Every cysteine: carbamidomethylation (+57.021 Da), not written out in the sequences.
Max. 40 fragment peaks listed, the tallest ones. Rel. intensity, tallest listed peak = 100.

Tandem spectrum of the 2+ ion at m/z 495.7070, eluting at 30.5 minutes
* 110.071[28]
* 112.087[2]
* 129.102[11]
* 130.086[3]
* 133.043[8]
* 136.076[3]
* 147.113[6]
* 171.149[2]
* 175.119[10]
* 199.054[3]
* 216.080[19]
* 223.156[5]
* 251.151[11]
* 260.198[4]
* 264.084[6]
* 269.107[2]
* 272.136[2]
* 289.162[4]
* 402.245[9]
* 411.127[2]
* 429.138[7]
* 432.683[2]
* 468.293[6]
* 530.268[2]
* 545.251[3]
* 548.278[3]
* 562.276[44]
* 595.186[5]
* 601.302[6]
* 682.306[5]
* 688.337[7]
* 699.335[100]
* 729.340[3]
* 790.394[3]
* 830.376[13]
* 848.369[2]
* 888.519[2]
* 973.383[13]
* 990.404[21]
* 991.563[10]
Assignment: CMHCINR (prob. 99%)
PTMs: only the fixed ones; Calculated mass: 989.3994 Da; Precursor mass error: +0.1 ppm; Cleavages seen: 6 of 6; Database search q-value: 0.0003; Order not fixed by the main ion series: none
Interpreted peaks: 175.119 is y1; 289.162 is y2; 402.245 is y3; 562.276 is y4; 699.335 is y5; 830.376 is y6; 429.138 is b3; 272.136 is y2-NH3; 545.251 is y4-NH3; 682.306 is y5-NH3; 411.127 is b3-H2O; 133.043 is a1; 264.084 is a2; 990.404 is p; 269.107 is internal MH; 110.071 is imm. H; 112.087 is imm. R-NH3

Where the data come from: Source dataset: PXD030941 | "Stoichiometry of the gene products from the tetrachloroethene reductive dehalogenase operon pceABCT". The protease here was trypsin. Measurements were performed with Orbitrap Exploris 480 as the instrument.